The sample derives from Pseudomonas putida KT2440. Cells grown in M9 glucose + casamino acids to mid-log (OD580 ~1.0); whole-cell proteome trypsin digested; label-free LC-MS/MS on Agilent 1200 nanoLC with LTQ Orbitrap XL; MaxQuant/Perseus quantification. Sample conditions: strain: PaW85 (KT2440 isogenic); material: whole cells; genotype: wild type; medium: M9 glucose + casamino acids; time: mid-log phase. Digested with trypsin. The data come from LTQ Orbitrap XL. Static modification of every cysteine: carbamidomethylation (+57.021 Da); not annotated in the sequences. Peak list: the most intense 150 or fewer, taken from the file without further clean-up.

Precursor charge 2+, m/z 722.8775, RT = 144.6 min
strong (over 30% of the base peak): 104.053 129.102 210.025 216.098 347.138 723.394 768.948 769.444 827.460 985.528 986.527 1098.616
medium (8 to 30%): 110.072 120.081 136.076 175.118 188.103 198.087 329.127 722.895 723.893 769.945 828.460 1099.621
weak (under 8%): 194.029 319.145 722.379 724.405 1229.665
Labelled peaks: 175.12 y1 +R, 827.46 y7, 985.53 y9 +GT, 1098.62 y10 +I, 1229.67 y11 +M, 216.10 b2 +NT, 347.14 b3 +M, 198.09 b2-H2O, 329.13 b3-H2O, 188.10 a2, 319.15 a3, 104.05 M immonium, 828.46 y7 13C, 986.53 y9 13C, 1099.62 y10 13C
First choice: NTMIGTPEEIIAR (0.90)
Modifications: none; Monoisotopic mass: 1443.7392 Da; Mass error: +0.9 ppm; Explained intensity: 59%; Cleavages seen: 5 of 12; Protein: Monooxygenase subunit (PP_3644, Q88GS4); Protein positions: 293-305; Species: Pseudomonas putida; Observed mass: 1443.740 Da; Residues whose order the peaks leave open: N1-T2, G5-T6, P7-A12